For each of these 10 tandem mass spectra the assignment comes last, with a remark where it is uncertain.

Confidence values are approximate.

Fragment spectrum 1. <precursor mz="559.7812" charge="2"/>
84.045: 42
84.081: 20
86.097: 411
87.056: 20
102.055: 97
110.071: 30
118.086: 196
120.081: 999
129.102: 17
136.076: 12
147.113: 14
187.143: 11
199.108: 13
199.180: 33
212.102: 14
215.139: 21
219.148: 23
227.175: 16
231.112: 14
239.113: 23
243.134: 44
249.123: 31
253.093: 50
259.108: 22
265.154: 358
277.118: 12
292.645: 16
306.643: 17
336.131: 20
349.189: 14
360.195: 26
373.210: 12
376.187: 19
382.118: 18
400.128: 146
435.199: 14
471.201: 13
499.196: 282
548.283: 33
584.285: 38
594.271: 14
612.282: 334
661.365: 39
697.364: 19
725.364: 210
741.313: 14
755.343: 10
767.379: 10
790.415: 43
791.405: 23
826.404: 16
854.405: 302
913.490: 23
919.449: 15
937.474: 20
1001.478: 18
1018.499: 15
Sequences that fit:
- TPEELELMR via the M+1 peak, probability 45%
- something else, probability 55%
Measured neutral mass: 1117.548 Da (M+1 peak)
Fragment assignments: 548.28 (y4), 661.37 (y5), 790.42 (y6), 919.45 (y7), 199.11 (b2), 84.05 (Imm-E-H2O), 86.10 (Imm-L/I), 102.06 (Imm-E)

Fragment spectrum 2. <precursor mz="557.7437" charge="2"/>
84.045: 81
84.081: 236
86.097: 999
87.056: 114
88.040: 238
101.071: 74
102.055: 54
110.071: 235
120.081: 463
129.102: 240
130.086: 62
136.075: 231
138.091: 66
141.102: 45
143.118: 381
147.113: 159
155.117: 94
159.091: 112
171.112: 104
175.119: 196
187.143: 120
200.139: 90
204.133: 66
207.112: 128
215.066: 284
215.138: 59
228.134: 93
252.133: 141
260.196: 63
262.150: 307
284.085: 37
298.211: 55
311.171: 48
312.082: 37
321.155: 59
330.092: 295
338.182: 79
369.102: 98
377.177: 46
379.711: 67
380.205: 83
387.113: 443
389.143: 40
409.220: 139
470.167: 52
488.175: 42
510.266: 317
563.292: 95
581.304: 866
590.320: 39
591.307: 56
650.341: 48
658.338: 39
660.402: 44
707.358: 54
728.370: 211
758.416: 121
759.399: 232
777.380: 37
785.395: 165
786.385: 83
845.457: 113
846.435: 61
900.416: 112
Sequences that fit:
- [Formyl]-ADDGFATAYR, probability 90%
Calculated monoisotopic mass: 1113.4727 Da; Matched intensity: 44%; Backbone bonds with an ion: 8 of 9; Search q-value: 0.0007; Measured neutral mass: 1113.473 Da; Order not shown by the fragments: A1-D2
Fragment assignments: 175.12 (y1), 338.18 (y2), 409.22 (y3), 510.27 (y4), 581.30 (y5), 728.37 (y6), 785.40 (y7), 900.42 (y8), 215.07 (b2), 330.09 (b3), 387.11 (b4), 321.16 (y2-NH3), 563.29 (y5-H2O), 312.08 (b3-H2O), 369.10 (b4-H2O), 88.04 (Imm-D), 120.08 (Imm-F), 136.08 (Imm-Y)

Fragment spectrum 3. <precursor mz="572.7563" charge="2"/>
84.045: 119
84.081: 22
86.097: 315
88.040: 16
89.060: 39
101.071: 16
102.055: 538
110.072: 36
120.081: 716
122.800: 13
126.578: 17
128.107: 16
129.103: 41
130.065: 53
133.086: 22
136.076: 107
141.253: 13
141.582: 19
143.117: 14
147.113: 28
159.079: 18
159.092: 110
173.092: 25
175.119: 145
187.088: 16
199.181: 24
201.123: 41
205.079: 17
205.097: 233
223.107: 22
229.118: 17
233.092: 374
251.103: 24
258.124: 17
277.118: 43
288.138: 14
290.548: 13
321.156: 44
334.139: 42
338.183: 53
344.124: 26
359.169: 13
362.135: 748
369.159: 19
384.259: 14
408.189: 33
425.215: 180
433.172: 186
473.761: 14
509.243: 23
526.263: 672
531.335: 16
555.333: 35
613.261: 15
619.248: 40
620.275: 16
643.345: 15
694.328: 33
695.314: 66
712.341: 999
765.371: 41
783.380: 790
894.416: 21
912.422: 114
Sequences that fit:
- [Formyl]-GFEAWTSYR, probability 90%
Calculated monoisotopic mass: 1143.4985 Da; Matched intensity: 86%; Backbone bonds with an ion: 7 of 8; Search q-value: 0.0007; Measured neutral mass: 1143.498 Da; Order not shown by the fragments: G1-F2
Fragment assignments: 175.12 (y1), 338.18 (y2), 425.22 (y3), 526.26 (y4), 712.34 (y5), 783.38 (y6), 912.42 (y7), 233.09 (b2), 362.14 (b3), 433.17 (b4), 619.25 (b5), 321.16 (y2-NH3), 408.19 (y3-NH3), 694.33 (y5-H2O), 695.31 (y5-NH3), 765.37 (y6-H2O), 894.42 (y7-H2O), 344.12 (b3-H2O), 205.10 (a2), 334.14 (a3), 223.11 (internal SY-CO), 251.10 (internal SY), 258.12 (internal AW), 277.12 (internal FE), 359.17 (internal AWT), 84.05 (Imm-E-H2O), 102.06 (Imm-E), 120.08 (Imm-F), 136.08 (Imm-Y), 159.09 (Imm-W)

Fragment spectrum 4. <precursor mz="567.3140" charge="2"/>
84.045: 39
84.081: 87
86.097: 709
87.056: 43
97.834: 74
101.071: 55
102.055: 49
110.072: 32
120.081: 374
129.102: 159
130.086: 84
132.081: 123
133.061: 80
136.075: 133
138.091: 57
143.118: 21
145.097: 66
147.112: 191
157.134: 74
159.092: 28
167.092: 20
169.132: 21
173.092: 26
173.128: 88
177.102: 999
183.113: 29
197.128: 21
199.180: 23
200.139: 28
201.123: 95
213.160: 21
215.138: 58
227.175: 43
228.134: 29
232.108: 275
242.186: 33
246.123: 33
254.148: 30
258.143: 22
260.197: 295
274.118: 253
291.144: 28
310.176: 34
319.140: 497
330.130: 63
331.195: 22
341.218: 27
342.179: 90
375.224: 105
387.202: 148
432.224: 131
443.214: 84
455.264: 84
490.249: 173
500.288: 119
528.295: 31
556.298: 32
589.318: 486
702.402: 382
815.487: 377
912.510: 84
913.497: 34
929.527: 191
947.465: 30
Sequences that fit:
- [Carbamidomethyl]-FNLLVDDLK, probability 85%
- something else, probability 15%
Calculated monoisotopic mass: 1132.6128 Da; Matched intensity: 70%; Backbone bonds with an ion: 8 of 8; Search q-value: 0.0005; Measured neutral mass: 1132.613 Da; Order not shown by the fragments: none
Fragment assignments: 147.11 (y1), 260.20 (y2), 375.22 (y3), 490.25 (y4), 589.32 (y5), 702.40 (y6), 815.49 (y7), 929.53 (y8), 319.14 (b2), 432.22 (b3), 129.10 (y1-H2O), 130.09 (y1-NH3), 242.19 (y2-H2O), 912.51 (y8-NH3), 177.10 (a1), 291.14 (a2), 199.18 (internal LL-CO), 200.14 (internal NL-CO), 213.16 (internal LV), 227.18 (internal LL), 228.13 (internal NL), 330.13 (internal VDD), 341.22 (internal NLL), 443.21 (internal LVDD), 84.08 (Imm-K-NH3), 86.10 (Imm-L/I), 87.06 (Imm-N), 120.08 (Imm-F)

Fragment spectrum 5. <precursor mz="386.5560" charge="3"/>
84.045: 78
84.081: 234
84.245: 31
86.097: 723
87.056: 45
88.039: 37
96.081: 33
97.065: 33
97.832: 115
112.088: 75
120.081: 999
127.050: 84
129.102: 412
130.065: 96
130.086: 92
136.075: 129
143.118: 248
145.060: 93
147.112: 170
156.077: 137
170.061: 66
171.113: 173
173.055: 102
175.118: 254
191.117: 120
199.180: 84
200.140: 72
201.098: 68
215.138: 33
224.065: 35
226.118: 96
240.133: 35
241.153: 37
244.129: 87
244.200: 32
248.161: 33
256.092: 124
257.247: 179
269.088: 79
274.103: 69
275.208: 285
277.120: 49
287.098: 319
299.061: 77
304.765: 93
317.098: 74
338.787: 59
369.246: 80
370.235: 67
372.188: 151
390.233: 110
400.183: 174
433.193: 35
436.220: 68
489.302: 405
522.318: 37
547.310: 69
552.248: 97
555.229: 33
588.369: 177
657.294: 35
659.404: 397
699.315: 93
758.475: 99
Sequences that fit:
- N[Deamidated]GNIVAVVDKK, probability 98%
Calculated monoisotopic mass: 1156.6452 Da; Matched intensity: 48%; Backbone bonds with an ion: 9 of 10; Measured neutral mass: 1156.646 Da; Order not shown by the fragments: N1-G2
Fragment assignments: 147.11 (y1), 275.21 (y2), 390.23 (y3), 489.30 (y4), 588.37 (y5), 659.40 (y6), 758.48 (y7), 173.06 (b2), 287.10 (b3), 400.18 (b4), 129.10 (y1-H2O), 130.09 (y1-NH3), 269.09 (b3-H2O), 88.04 (a1), 145.06 (a2), 372.19 (a4), 369.25 (internal VAVV), 84.08 (Imm-K-NH3), 86.10 (Imm-L/I), 87.06 (Imm-N)

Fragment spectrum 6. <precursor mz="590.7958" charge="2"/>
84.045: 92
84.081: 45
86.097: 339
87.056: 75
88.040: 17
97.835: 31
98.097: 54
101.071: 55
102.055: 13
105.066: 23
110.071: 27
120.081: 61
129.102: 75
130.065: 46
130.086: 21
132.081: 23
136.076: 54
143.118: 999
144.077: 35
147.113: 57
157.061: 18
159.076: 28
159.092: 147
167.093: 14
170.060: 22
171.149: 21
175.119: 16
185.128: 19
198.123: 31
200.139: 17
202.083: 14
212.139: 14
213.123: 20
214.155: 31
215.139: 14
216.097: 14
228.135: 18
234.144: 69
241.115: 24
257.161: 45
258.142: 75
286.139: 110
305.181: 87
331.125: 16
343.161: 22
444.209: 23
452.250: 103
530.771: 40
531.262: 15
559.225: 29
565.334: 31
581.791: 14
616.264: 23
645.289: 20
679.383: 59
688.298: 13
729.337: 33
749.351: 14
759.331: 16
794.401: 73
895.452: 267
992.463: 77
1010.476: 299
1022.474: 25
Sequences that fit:
- [Carbamidomethyl]-LDTDNLFASK, probability 85%
- something else, probability 15%
Calculated monoisotopic mass: 1179.5772 Da; Matched intensity: 74%; Backbone bonds with an ion: 9 of 9; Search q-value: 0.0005; Measured neutral mass: 1179.577 Da; Order not shown by the fragments: none
Fragment assignments: 147.11 (y1), 234.14 (y2), 305.18 (y3), 452.25 (y4), 565.33 (y5), 679.38 (y6), 794.40 (y7), 895.45 (y8), 1010.48 (y9), 286.14 (b2), 616.26 (b5), 729.34 (b6), 129.10 (y1-H2O), 130.09 (y1-NH3), 992.46 (y9-H2O), 143.12 (a1), 258.14 (a2), 581.79 (parent-H2O++), 159.08 (internal AS), 200.14 (internal NL-CO), 228.14 (internal NL), 331.13 (internal TDN), 343.16 (internal DNL), 444.21 (internal TDNL), 84.08 (Imm-K-NH3), 86.10 (Imm-L/I), 87.06 (Imm-N), 88.04 (Imm-D), 120.08 (Imm-F)

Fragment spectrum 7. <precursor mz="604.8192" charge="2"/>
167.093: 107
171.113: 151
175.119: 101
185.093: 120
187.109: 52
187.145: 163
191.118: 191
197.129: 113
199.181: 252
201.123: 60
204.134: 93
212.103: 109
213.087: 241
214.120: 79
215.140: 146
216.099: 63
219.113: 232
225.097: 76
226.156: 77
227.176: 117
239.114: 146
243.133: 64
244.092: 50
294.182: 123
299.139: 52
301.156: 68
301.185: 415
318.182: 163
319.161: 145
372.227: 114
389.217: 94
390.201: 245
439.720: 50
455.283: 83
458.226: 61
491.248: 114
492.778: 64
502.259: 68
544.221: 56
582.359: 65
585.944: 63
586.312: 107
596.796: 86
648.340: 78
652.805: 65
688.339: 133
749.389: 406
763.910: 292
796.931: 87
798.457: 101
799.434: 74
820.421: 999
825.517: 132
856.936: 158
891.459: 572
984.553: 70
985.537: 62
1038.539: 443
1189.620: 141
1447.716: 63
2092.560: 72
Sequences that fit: no peptide assigned
Measured neutral mass: 1207.624 Da

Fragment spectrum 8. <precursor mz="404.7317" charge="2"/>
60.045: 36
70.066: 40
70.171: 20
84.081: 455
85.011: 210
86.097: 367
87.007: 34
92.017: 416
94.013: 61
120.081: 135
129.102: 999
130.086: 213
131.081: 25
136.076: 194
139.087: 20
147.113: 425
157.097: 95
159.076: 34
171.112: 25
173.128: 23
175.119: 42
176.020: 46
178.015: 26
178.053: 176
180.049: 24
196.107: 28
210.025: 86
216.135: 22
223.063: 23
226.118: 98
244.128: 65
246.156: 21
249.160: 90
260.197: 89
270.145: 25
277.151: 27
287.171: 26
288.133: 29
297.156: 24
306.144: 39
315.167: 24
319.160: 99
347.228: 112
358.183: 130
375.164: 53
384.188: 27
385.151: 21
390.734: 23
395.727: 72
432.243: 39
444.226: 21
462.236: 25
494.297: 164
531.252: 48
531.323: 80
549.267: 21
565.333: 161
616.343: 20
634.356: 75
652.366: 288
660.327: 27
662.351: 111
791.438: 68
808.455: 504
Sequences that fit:
- [Formyl]-KSAFSIK, probability 90%
Calculated monoisotopic mass: 807.4491 Da; Matched intensity: 68%; Backbone bonds with an ion: 6 of 6; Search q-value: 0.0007; Measured neutral mass: 807.449 Da; Order not shown by the fragments: none
Fragment assignments: 147.11 (y1), 260.20 (y2), 347.23 (y3), 494.30 (y4), 565.33 (y5), 652.37 (y6), 157.10 (b1), 244.13 (b2), 315.17 (b3), 462.24 (b4), 549.27 (b5), 662.35 (b6), 130.09 (y1-NH3), 634.36 (y6-H2O), 226.12 (b2-H2O), 297.16 (b3-H2O), 444.23 (b4-H2O), 531.25 (b5-H2O), 129.10 (a1), 216.14 (a2), 287.17 (a3), 395.73 (parent-H2O++), 808.46 (parent), 131.08 (internal SA-CO), 159.08 (internal SA), 288.13 (internal SAF-H2O), 306.14 (internal SAF), 60.05 (Imm-S), 84.08 (Imm-K-NH3), 86.10 (Imm-L/I), 120.08 (Imm-F)

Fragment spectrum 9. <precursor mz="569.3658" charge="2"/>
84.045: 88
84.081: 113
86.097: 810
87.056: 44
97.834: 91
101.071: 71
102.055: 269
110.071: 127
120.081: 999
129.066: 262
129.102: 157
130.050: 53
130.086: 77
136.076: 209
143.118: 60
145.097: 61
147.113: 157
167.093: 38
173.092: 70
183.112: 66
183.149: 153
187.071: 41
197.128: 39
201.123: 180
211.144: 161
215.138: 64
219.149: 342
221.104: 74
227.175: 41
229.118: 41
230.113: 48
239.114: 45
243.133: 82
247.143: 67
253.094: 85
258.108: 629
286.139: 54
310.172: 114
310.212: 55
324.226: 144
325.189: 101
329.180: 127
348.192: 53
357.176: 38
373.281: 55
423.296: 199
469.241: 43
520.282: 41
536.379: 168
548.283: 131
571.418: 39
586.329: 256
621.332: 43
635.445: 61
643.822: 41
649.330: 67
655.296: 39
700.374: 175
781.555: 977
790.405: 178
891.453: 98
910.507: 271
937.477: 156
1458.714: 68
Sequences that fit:
- AGEVPIVVLIK, probability 80%
- something else, probability 20%
Measured neutral mass: 1136.717 Da
Fragment assignments: 147.11 (y1), 373.28 (y3), 571.42 (y5), 781.56 (y7), 129.07 (b2), 258.11 (b3), 357.18 (b4), 129.10 (y1-H2O), 130.09 (y1-NH3), 101.07 (a2), 230.11 (a3), 329.18 (a4), 286.14 (internal GEV), 310.21 (internal VPI), 635.45 (internal PIVVLI), 84.05 (Imm-E-H2O), 84.08 (Imm-K-NH3), 86.10 (Imm-L/I), 102.06 (Imm-E)

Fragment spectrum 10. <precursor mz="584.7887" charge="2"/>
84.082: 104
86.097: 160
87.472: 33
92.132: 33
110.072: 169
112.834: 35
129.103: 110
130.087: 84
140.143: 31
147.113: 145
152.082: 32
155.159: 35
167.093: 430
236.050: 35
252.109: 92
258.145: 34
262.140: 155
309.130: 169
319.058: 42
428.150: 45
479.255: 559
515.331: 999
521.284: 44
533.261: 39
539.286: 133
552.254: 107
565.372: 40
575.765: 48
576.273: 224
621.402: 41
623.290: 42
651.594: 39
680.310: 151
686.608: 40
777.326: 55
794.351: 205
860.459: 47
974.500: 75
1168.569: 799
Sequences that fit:
- [Carbamidomethyl]-HNGSVQNIDK, probability 35%
- H[Carbamidomethyl]NGSVQNIDK, probability 35%
- something else, probability 30%
The doubt is over which residue is modified.
Measured neutral mass: 1167.563 Da
Fragment assignments, assuming the first: 147.11 (y1), 262.14 (y2), 860.46 (y8), 974.50 (y9), 309.13 (b2), 552.25 (b5), 680.31 (b6), 794.35 (b7), 129.10 (y1-H2O), 130.09 (y1-NH3), 777.33 (b7-NH3), 167.09 (a1), 576.27 (parent-NH3++), 1168.57 (parent), 84.08 (Imm-K-NH3), 86.10 (Imm-L/I), 110.07 (Imm-H)

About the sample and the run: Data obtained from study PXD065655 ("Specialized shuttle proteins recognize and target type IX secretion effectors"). Organism of origin: Flavobacterium johnsoniae. For digestion, trypsin was used. The peptides were measured on Q Exactive Plus. Multiply charged fragments may be listed at their singly charged m/z, since the data were charge-deconvoluted.